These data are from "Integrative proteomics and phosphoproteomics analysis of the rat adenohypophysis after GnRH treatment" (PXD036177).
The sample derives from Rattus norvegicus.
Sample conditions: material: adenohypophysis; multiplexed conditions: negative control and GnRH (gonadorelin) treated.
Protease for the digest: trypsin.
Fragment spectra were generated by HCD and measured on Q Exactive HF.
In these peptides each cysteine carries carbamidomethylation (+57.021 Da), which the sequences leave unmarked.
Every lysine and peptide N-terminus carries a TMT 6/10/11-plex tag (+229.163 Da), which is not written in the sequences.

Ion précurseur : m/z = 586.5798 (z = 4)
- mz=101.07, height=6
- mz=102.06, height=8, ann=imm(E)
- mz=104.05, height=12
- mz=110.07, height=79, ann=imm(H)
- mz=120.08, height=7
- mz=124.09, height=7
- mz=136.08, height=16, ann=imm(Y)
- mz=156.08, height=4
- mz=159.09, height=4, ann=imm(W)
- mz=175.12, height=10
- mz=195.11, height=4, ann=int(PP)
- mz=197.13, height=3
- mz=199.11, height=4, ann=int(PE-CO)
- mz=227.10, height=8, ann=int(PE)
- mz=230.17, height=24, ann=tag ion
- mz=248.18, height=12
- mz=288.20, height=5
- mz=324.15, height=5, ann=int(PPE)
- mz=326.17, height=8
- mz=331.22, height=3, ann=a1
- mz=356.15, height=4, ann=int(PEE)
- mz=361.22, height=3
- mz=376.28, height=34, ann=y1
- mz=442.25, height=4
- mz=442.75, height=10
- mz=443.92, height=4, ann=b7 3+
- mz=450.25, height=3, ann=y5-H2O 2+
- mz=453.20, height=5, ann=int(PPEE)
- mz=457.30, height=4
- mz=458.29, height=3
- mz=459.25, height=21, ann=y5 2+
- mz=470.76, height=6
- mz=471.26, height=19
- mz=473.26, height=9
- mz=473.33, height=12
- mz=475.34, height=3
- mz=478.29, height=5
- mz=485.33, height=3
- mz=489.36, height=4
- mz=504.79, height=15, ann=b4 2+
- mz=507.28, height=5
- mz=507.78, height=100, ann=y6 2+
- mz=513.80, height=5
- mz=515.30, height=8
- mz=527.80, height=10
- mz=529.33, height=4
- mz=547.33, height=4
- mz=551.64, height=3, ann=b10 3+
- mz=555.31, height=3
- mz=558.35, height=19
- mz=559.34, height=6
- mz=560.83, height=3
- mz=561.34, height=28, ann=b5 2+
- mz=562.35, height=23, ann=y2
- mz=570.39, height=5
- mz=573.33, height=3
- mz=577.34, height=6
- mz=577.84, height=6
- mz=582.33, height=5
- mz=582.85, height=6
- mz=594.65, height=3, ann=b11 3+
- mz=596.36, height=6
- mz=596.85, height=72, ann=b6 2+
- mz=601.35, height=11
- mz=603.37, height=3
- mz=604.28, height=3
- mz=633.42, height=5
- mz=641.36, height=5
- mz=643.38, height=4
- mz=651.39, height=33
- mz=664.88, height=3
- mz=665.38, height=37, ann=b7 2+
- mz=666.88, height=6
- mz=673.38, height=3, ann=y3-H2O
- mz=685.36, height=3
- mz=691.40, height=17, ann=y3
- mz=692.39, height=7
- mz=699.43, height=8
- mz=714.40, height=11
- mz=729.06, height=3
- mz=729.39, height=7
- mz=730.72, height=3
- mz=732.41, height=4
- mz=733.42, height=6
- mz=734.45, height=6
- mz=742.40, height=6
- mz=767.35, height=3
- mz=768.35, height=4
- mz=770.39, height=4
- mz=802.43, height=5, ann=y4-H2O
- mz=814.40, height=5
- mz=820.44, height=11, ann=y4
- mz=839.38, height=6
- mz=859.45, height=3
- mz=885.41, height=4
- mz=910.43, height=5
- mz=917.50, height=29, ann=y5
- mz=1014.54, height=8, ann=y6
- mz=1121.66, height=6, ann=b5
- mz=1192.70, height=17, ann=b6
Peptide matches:
1. EKYELAHPPEEWK (prob. 0.99)
Mods: only the fixed ones
Chemical formula: C101[13C]12H170N21[15N]3O29
Calculated monoisotopic mass: 2342.2879 Da
Intensity explained: 58%
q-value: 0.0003
Source protein: Focal adhesion kinase 1 (Ptk2, O35346)
Neutral mass: 2342.290 Da
Probable co-eluting peptide: GEVAQMAAYYEHR (3+), giving y1 175.12, b3 515.30, y4 604.28, b5 714.40, y5 767.35